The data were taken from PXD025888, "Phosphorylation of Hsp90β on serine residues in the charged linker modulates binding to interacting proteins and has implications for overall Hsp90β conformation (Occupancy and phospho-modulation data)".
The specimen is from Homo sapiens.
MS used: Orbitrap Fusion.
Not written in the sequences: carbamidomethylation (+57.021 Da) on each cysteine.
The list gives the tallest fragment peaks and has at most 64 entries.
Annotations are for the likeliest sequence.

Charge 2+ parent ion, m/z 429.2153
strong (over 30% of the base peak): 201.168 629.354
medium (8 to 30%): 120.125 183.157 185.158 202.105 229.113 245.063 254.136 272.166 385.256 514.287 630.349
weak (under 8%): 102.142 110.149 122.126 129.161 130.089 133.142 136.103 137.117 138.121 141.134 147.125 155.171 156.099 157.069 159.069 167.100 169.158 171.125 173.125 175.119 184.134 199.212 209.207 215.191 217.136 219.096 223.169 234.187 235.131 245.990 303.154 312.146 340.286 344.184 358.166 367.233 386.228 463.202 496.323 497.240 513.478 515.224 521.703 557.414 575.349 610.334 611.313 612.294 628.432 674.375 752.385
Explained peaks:
y2	272.17
y3	385.26
y4	514.29
b2	229.11
y3-18	367.23
y4-17	497.24
y5-18	611.31
y5-17	612.29
Leading candidate: DLDELSR(+10.01) - near certain
Modified residues: a heavy SILAC label on R7
Elemental formula: C28[13C]6H58N6[15N]4O15
Calculated mass: 856.4166 Da
Error: -0.6 ppm
Intensity explained: 17%
Backbone bonds with an ion: 4 of 6
Protein match: Matrin-3 (MATR3, P43243)
Protein's organism: Homo sapiens
Observed mass: 856.416 Da